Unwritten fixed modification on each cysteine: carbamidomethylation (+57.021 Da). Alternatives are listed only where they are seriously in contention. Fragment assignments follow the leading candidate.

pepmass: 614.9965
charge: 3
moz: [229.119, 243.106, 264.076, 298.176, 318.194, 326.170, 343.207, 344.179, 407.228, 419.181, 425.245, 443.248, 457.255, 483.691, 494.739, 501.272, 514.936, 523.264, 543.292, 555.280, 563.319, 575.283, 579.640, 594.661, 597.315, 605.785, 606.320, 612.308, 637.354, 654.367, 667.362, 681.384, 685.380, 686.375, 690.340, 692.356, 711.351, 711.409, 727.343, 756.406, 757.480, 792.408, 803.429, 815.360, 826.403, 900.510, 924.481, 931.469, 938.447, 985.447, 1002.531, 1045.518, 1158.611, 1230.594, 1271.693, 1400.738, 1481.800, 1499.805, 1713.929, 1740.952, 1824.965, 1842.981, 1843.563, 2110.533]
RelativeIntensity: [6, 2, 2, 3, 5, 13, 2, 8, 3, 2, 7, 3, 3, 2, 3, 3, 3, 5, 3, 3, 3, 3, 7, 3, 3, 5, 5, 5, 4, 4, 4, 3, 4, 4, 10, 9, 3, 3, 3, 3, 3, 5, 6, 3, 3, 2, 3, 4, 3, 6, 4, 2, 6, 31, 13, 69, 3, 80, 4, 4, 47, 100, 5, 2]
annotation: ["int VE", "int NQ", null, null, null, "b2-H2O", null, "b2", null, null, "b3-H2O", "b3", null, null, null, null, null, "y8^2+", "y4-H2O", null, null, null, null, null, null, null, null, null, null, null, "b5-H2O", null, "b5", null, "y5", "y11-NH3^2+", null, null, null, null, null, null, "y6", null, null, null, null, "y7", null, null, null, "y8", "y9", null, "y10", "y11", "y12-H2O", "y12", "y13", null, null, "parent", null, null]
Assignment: EK[hydroxyisobutyryl]VELLNQLEEEKR [strong]
Formula: C79H135N21O29
Precursor mass error: -3.1 ppm
Explained intensity: 63%
Bonds covered: 9 of 13
Protein's organism: Mus musculus

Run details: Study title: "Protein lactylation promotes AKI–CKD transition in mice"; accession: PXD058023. Sample organism: Mus musculus. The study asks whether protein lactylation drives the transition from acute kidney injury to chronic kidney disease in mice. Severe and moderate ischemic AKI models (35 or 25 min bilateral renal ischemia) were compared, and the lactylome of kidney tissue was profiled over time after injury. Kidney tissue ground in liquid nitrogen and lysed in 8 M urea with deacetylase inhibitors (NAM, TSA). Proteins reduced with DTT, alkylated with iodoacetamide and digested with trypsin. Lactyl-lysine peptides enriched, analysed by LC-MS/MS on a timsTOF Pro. Sample details: material: kidney. The proteins had been digested by trypsin. What were the spectra measured on? timsTOF Pro. Fragment peaks have been charge-reduced to 1+ wherever their charge could be determined.